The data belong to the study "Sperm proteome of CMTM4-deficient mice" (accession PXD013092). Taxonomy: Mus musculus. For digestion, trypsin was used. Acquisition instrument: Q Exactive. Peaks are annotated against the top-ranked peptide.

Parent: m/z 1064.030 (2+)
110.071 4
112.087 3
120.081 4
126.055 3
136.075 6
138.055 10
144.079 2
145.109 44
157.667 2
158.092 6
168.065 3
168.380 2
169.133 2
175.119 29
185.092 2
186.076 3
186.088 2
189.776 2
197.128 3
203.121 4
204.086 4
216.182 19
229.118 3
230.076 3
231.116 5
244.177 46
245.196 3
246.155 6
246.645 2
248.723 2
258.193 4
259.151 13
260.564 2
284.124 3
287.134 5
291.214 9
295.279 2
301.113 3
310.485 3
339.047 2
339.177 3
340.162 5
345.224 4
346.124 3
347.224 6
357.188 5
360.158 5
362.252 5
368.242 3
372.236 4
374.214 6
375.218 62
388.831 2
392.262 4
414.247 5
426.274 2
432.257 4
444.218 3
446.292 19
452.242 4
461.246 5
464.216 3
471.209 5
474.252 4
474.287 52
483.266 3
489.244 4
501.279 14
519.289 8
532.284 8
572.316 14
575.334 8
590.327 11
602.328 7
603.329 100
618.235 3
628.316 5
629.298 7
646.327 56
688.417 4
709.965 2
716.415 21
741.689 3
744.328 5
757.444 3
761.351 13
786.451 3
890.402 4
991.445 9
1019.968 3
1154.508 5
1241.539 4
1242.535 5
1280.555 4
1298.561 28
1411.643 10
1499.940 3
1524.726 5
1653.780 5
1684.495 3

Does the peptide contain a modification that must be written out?
Yes, it is modified: an iTRAQ 4-plex tag on the N-terminus.

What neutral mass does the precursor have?
2126.045 Da [(m/z − 1.00728) × 2].

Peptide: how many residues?
The peptide is 18 residues long.

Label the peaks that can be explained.
immonium R-NH3: 112.087
immonium Y: 136.075
intact tag: 145.109
y1-NH3: 158.092
y1: 175.119
int. NA: 186.088
int. MV-CO: 203.121
a1: 216.182
int. VE: 229.118
int. DN: 230.076
int. MV: 231.116
b1: 244.177
y2: 246.155
int. ASQ: 287.134
int. DNA: 301.113
int. TED: 346.124
a2: 347.224
y3-NH3: 357.188
int. MVE: 360.158
y3: 374.214
b2: 375.218
y4-NH3: 444.218
a3: 446.292
y4: 461.246
b3: 474.287
y5: 532.284
a4: 575.334
b4: 603.329
y6-H2O: 628.316
y6-NH3: 629.298
y6: 646.327
a5: 688.417
b5: 716.415
y7-NH3: 744.328
y7: 761.351
y8: 890.402
y9: 991.445
y10: 1154.508
y11: 1241.539
y11 isotope: 1242.535
y12-H2O: 1280.555
y12: 1298.561
y13: 1411.643
y14: 1524.726
y15: 1653.780

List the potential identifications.
- (+144.10)-VMVELLGSYTEDNASQAR 0.99

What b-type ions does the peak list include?
b1, b2, b3, b4 and b5.

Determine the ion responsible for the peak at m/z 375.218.
That peak, m/z 375.218, is b2: the first 2 residues (VM), charge 1+.

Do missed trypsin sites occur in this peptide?
No.